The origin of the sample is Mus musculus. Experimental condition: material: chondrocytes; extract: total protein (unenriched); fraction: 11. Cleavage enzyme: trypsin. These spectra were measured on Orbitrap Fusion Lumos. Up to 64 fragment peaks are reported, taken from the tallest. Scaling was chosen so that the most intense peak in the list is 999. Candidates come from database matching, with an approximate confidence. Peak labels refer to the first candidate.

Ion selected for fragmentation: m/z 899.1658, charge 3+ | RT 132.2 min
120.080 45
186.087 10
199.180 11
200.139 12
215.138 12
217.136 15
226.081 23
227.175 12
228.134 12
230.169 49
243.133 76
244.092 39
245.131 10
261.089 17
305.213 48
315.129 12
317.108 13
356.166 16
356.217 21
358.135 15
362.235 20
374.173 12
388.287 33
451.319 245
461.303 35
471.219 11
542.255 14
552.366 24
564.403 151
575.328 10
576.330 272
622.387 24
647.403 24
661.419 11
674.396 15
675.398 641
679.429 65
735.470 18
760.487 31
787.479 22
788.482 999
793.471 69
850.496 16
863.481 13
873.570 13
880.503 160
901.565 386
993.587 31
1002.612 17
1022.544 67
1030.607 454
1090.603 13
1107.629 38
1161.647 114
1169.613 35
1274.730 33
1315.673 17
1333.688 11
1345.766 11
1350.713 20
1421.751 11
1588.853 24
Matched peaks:
451.319: y1 +K(tmtpro)
564.403: y2 +L
679.429: y3 +D
793.471: y4 +N
880.503: y5 +S
993.587: y6 +L
1107.629: y7 +N
1350.713: y9 +NE
1421.751: y10 +A
362.235: b1 +(tmtpro)-G
461.303: b2 +V
576.330: b3 +D
675.398: b4 +V
788.482: b5 +I
901.565: b6 +I
1030.607: b7 +E
1161.647: b8 +M
1274.730: b9 +L
1345.766: b10 +A
1588.853: b12 +NE
661.419: y3-H2O
863.481: y5-NH3
1090.603: y7-NH3
1333.688: y9-NH3
647.403: a4
760.487: a5
873.570: a6
1002.612: a7
186.087: int. AN
199.180: int. II-CO
200.139: int. NL-CO
215.138: int. IE-CO
217.136: int. ML-CO
226.081: int. NE-H2O
227.175: int. II
228.134: int. NL
243.133: int. IE
244.092: int. NE
245.131: int. ML
261.089: int. EM
315.129: int. ANE
317.108: int. SND
356.166: int. IEM-H2O
356.217: int. IIE
358.135: int. NEN
374.173: int. IEM
471.219: int. NENL
305.213: whole tag
Peptide call: (tmtpro)-GVDVIIEMLANENLSNDLK(tmtpro)
ID confidence: very strong
PTMs: a TMTpro tag on the N-terminus and a TMTpro tag on K19; Chemical formula: C105[13C]14H201N25[15N]4O38S; Calculated monoisotopic mass: 2694.4759 Da; Precursor mass error: -0.1 ppm; Matched intensity: 92%; Protein: Quinone oxidoreductase (Cryz, P47199); Protein's organism: Mus musculus; Precursor neutral mass: 2694.476 Da